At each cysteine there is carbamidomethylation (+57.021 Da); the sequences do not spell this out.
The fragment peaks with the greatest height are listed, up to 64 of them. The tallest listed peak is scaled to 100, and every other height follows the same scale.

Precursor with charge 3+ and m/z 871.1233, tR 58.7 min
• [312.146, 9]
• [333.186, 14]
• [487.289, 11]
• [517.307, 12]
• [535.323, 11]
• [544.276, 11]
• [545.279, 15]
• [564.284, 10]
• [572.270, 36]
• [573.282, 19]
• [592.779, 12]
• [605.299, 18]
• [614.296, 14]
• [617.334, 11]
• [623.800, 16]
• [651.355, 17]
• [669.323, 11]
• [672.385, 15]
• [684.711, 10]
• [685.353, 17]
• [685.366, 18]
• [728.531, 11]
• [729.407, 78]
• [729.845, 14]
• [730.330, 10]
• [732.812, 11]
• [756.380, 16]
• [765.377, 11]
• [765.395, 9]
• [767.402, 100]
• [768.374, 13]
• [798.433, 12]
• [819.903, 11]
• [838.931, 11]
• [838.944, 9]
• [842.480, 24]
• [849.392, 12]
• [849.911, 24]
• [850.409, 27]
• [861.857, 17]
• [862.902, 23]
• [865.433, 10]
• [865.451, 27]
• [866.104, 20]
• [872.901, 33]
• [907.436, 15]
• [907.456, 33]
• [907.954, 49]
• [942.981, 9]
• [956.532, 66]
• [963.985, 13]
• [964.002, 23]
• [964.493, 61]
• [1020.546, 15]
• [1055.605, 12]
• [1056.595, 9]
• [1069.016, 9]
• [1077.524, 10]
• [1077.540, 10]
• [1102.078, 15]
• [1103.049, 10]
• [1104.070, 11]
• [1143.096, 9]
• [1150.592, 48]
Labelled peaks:
y4	535.323
y5	672.385
y6	729.407
y7	842.480
y8	956.532
y9	1055.605
y15^2	765.395
y16^2	838.931
y17^2	907.456
y18^2	964.002
y19^2	1020.546
y20^2	1102.078
y21^2	1150.592
y21^3	767.402
b5	572.270
b6	685.353
b7	798.433
b21^2	1103.049
y15-H2O^2	756.380
b16-NH3^2	819.903
a5	544.276
prec-NH3^3	865.433
y17^2 isotope	907.954
Best candidate: (-17.03)-QTVPYIIHFGGDGSTVNIGHQFLK
Posterior probability: 99%
Chemical formula: C121H179N31O34 | Precursor mass error: +9.6 ppm | Explained intensity: 50% | Cleavages seen: 14 of 23 | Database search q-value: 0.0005 | Protein's organism: Candidatus Lokiarchaeum | Precursor neutral mass: 2610.348 Da

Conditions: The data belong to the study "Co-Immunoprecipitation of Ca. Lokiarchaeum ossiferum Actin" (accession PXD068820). Source species: Candidatus Lokiarchaeum ossiferum. Conditions of this sample: material: formaldehyde-crosslinked cell lysate; treatment: IgG beads (control); extract: immunoprecipitation, on-bead digest. The protease used was trypsin. The mass spectrometer was timsTOF HT.